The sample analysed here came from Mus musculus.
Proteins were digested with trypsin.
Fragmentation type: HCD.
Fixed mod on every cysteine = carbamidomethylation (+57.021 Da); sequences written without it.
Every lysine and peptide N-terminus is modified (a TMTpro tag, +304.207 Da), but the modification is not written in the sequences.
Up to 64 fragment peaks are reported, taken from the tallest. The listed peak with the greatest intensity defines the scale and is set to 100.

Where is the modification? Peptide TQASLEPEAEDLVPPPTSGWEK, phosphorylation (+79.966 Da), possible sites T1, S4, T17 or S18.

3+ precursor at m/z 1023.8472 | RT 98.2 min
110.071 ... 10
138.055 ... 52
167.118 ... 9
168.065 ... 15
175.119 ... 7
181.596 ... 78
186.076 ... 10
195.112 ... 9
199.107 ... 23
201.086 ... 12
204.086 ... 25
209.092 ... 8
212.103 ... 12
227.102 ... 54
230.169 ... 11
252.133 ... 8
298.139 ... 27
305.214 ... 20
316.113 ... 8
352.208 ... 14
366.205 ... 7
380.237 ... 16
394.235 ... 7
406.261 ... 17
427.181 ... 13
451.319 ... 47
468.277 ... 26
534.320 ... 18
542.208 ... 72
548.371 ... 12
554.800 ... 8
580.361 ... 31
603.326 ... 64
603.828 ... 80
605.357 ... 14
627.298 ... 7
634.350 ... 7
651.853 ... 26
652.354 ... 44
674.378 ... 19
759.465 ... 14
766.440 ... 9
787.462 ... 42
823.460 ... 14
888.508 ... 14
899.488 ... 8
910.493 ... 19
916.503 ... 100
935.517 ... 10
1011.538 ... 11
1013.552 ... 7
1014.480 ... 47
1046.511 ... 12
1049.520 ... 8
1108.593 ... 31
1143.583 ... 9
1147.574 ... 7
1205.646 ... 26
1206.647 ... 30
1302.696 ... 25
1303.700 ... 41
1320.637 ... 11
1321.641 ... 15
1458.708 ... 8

With the modification at S4, the peptide reads TQAS(ph)LEPEAEDLVPPPTSGWEK. The signal assigned to b1 at 406.261, b2 at 534.320 and b3 at 605.357 is compatible with S4 and not with T1. Looking at y8++ at 603.326, b6 at 1014.480 and y7 at 1108.593, the match is with S4, not with T17. S4, not S18, is consistent with y8++ at 603.326, b6 at 1014.480 and y7 at 1108.593.

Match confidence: 99%
Peaks accounted for: internal PEA = 298.139 | cleaved tag = 305.214 | internal AED = 316.113 | b1 = 406.261 | internal EPEA = 427.181 | y1 = 451.319 | b2 = 534.320 | internal PEAED = 542.208 | y7++ = 554.800 | y2 = 580.361 | y8++ = 603.326 | y8++ 13C = 603.828 | b3 = 605.357 | y9++ = 651.853 | b4-H3PO4 = 674.378 | y3 = 766.440 | b5-H3PO4 = 787.462 | y4 = 823.460 | y5 = 910.493 | b6-H3PO4 = 916.503 | y6 = 1011.538 | b7-H3PO4 = 1013.552 | b6 = 1014.480 | y7 = 1108.593 | y8 = 1205.646 | y8 13C = 1206.647 | y9 = 1302.696